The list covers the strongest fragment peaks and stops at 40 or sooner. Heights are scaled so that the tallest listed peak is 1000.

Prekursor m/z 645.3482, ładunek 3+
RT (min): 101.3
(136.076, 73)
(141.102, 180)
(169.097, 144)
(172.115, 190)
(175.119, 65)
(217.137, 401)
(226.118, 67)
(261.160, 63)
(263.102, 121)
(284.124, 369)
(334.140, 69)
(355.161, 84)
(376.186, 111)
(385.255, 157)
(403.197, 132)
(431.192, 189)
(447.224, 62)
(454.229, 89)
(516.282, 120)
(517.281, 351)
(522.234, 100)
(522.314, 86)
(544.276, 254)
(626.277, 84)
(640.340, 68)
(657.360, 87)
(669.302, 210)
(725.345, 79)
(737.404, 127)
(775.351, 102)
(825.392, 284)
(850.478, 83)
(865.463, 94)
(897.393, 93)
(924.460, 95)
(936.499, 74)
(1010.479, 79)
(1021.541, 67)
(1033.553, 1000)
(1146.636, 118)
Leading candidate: MIPADFLIPAQSQHPIR [0.99]
Modifications: none
Molecular formula: C88H140N24O23S
Calculated mass: 1933.0244 Da
Mass error: -0.8 ppm
Bonds covered: 8 of 16
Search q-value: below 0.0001
Species: Dicentrarchus labrax
Precursor neutral mass: 1933.023 Da
Order not shown by the fragments: M1-L7, S12-Q13, P15-I16
Peaks accounted for: 175.12 y1+, 217.14 a2+, 284.12 int. PAD, 334.14 int. ADF, 376.19 int. DFL, 385.26 y3+, 431.19 int. PADF, 447.22 int. ADFL, 517.28 y9++, 522.31 y4+, 544.28 int. PADFL, 657.36 int. PADFLI, 737.40 y6+, 865.46 y7+, 936.50 y8+, 1033.55 y9+, 1146.64 y10+

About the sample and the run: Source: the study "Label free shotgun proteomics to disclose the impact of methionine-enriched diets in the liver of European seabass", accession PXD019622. Source organism: Dicentrarchus labrax. Sample details: material: liver; time: 85 days of feeding. Protein digestion was performed with trypsin. Analysis was carried out on Q Exactive.